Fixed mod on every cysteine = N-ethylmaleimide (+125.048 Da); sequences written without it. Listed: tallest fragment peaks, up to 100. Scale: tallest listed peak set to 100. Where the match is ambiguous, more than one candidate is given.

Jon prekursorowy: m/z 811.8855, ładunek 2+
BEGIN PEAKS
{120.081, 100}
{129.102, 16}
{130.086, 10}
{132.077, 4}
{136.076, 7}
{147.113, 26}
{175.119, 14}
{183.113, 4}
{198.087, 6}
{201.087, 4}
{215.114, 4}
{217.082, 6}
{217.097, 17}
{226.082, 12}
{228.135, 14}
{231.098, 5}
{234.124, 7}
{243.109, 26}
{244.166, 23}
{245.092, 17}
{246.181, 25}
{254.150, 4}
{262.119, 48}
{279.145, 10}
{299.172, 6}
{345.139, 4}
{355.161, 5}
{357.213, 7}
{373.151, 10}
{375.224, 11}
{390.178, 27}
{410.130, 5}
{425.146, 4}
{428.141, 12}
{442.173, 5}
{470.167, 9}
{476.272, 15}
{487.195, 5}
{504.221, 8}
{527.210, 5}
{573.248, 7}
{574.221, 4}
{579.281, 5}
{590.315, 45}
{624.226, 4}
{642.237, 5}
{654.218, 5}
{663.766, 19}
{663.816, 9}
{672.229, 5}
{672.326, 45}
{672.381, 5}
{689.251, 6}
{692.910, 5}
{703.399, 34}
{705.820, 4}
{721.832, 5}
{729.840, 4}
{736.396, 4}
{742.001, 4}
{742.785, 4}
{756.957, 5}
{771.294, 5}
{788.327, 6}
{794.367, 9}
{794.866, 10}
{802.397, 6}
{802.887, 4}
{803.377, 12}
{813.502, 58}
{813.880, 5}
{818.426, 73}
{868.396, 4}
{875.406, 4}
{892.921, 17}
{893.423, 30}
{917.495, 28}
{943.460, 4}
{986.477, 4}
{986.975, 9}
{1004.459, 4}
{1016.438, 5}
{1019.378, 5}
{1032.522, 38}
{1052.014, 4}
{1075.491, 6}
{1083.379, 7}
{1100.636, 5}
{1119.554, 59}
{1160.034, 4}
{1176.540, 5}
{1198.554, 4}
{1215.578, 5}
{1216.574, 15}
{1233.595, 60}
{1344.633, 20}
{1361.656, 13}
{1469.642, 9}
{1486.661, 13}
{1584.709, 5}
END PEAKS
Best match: FNQNSDVDINTEVK
Estimated probability: 99%
PTMs: none
Explained intensity: 64%
Cleavages seen: 12 of 13
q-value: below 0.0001
Order taken from the database: F1-N2
Peak annotations: 120.081: imm F, 129.102: y1-H2O, 130.086: y1-NH3, 147.113: y1, 215.114: int NQ-CO, 228.135: int IN, 231.098: int TE, 234.124: a2, 243.109: int NQ, 245.092: b2-NH3, 246.181: y2, 262.119: b2, 345.139: int NTE, 357.213: y3-H2O, 373.151: b3-NH3, 375.224: y3, 390.178: b3, 476.272: y4, 487.195: b4-NH3, 504.221: b4, 574.221: b5-NH3, 590.315: y5, 672.326: y12-H2O(2+), 689.251: b6-NH3, 703.399: y6, 729.840: y13-NH3(2+), 788.327: b7-NH3, 802.887: p-H2O(2+), 803.377: p-NH3(2+), 818.426: y7, 917.495: y8, 1016.438: b9-NH3, 1032.522: y9, 1119.554: y10, 1215.578: y11-H2O, 1216.574: y11-NH3, 1233.595: y11, 1344.633: y12-NH3, 1361.656: y12

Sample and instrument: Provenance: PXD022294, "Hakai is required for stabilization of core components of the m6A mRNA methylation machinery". Sampled organism(s): Drosophila melanogaster. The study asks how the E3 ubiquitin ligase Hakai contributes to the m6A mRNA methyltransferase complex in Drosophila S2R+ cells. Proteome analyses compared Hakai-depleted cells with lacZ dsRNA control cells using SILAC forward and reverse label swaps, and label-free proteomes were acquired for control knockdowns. Conditions of this sample: strain: S2R+; material: cells; genotype: control knockdown (lacZ dsRNA). Digestion of the proteins employed trypsin. Mass spectrometer Q Exactive Plus, fragmentation HCD.